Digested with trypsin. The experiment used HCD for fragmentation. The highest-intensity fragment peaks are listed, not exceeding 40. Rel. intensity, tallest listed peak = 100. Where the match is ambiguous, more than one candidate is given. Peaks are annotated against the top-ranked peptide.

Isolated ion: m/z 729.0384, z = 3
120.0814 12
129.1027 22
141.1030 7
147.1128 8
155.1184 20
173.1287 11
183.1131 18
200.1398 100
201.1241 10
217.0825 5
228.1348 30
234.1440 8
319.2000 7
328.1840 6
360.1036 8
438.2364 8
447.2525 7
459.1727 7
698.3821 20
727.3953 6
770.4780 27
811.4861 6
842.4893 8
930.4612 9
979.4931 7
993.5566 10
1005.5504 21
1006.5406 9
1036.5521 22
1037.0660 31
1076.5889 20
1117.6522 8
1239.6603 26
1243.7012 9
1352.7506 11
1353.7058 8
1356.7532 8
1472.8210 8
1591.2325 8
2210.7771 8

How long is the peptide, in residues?
Length: 19 residues.

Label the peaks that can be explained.
147.1128 → y(1) +K
234.1440 → y(2) +S
438.2364 → y(4) +GF
698.3821 → y(6) +FL
811.4861 → y(7) +I
1005.5504 → y(9) +GH
1076.5889 → y(10) +A
1239.6603 → y(11) +Y
1352.7506 → y(12) +L
979.4931 → y(17) 2+
228.1348 → b(2) +NI
129.1027 → y(1)-H2O
200.1398 → a(2)
360.1036 → int DED
459.1727 → int VDED
120.0814 → Imm-F

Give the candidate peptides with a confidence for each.
NIVDEDFLYAGHIFLGFSK (prob. 99%)

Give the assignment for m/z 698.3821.
That peak, m/z 698.3821, is y(6): the last 6 residues (FLGFSK), charge 1+.